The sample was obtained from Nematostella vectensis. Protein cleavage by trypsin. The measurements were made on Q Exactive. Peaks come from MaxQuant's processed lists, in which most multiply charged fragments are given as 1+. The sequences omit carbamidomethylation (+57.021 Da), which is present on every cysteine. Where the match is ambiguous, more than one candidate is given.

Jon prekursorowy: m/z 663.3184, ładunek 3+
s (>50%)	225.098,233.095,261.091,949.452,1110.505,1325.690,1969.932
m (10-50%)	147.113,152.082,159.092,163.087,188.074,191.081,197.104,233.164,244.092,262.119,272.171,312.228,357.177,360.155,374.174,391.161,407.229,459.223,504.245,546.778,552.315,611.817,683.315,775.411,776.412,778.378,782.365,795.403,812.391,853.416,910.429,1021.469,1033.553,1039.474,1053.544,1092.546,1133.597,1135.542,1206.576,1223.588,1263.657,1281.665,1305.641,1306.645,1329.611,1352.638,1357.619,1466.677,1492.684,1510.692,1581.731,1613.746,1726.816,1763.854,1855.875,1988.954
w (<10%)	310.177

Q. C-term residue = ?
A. Lysine, symbol K.

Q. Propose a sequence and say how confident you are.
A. {"HSPFDVVAWHGNYAPYK": "firm"}

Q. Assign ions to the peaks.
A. y1 (147.11) | y2 (310.18) | y3 (407.23) | y7 (812.39) | y8 (949.45) | y9 (1135.54) | y10 (1206.58) | y11 (1305.64) | y15 (1763.85) | b2 (225.10) | b6 (683.32) | b8 (853.42) | b13 (1510.69) | b14 (1581.73) | b12-H2O (1329.61) | b13-H2O (1492.68) | b14-H2O^2+ (782.37) | a2 (197.10) | int. PFD (360.16) | int. PFDV (459.22) | immonium W (159.09) | y11 isotope (1306.65)

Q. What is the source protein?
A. Homogentisate 1,2-dioxygenase (NEMVEDRAFT_v1g239778, A7RPG9), residues 256 to 272 (not unique: other genes encoding it, 1).